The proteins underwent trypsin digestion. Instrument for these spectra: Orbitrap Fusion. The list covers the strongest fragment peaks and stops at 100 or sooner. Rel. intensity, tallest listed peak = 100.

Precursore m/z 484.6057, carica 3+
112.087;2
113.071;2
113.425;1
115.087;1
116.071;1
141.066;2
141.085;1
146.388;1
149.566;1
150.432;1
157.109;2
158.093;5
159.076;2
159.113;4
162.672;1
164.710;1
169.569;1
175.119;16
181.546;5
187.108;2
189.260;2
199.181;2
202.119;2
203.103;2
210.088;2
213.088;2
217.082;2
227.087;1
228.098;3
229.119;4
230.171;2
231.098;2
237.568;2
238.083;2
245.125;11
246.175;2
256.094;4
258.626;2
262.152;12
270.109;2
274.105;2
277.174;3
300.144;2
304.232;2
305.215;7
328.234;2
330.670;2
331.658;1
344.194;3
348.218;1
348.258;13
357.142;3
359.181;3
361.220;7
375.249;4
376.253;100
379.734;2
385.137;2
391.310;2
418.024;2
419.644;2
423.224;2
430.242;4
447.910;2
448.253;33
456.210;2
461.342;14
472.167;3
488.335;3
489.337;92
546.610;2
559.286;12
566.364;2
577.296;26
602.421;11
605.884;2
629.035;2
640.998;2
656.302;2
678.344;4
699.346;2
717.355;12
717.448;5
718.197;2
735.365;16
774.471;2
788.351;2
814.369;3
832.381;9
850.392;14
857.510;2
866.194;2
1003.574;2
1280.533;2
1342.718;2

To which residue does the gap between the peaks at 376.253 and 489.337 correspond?
Measured gap 113.084 versus residue mass 113.084: a match to leucine or isoleucine (L/I).

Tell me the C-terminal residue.
R (arginine).

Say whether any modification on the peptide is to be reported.
Yes (a TMTpro tag on the N-terminus).

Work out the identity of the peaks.
y1 +R = 175.119, y2 +S = 262.152, y3 +V = 361.220, y4 +S = 448.253, y5 +E = 577.296, y6 +T = 678.344, y7 +G = 735.365, y8 +D = 850.392, b1 +(+304.21)-A = 376.253, b2 +I = 489.337, b3 +I = 602.421, b4 +D = 717.448, b5 +G = 774.471, y1-H2O = 157.109, y1-NH3 = 158.093, y2-NH3 = 245.125, y3-NH3 = 344.194, y4-H2O = 430.242, y5-H2O = 559.286, y6-H2O++ = 330.670, y7-H2O = 717.355, y7-H2O++ = 359.181, y8-H2O = 832.381, b6-H2O = 857.510, a1 = 348.258, a2 = 461.342, internal GT-H2O = 141.066, internal GT = 159.076, internal SV-CO = 159.113, internal SV = 187.108, internal TE-CO = 203.103, internal TE-H2O = 213.088, internal ES = 217.082, internal ID = 229.119, internal TE = 231.098, internal DGT-H2O = 256.094, internal DGT = 274.105, imm R-NH3 = 112.087, tag ion = 305.215

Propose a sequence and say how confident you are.
(+304.21)-AIIDGTESVSR (99%)

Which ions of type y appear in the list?
y1, y2, y3, y4, y5, y6, y7 and y8.

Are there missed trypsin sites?
Count: 0.